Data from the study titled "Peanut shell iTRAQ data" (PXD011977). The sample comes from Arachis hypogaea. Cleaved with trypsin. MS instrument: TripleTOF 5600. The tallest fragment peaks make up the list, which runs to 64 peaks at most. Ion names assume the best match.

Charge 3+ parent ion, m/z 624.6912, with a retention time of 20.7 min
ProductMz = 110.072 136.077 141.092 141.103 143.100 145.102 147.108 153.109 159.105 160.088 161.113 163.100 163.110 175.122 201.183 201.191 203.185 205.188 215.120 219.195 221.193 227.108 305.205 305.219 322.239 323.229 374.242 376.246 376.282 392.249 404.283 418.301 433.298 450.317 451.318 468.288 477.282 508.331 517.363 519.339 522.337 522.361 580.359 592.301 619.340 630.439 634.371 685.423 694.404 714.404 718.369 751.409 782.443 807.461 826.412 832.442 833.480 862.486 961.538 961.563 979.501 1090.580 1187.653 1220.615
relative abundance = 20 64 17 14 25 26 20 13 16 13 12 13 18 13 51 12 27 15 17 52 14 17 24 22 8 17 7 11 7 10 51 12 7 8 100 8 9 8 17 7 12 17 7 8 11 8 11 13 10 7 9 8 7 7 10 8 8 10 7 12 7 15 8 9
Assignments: 136.08 = immonium Y, 376.28 = a1, 404.28 = b1, 451.32 = y1, 517.36 = b2, 522.36 = y2, 630.44 = b3, 685.42 = y3, 961.56 = b6, 1187.65 = b8
Candidate sequences:
1. (itraq8)-VLLTDDPEYAK(itraq8), 99%
Mods: an iTRAQ 8-plex tag on the N-terminus and an iTRAQ 8-plex tag on K11; Formula: C71[13C]14H138N18[15N]2O26; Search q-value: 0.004; Neutral mass: 1871.052 Da; Termini: one end was not made by the enzyme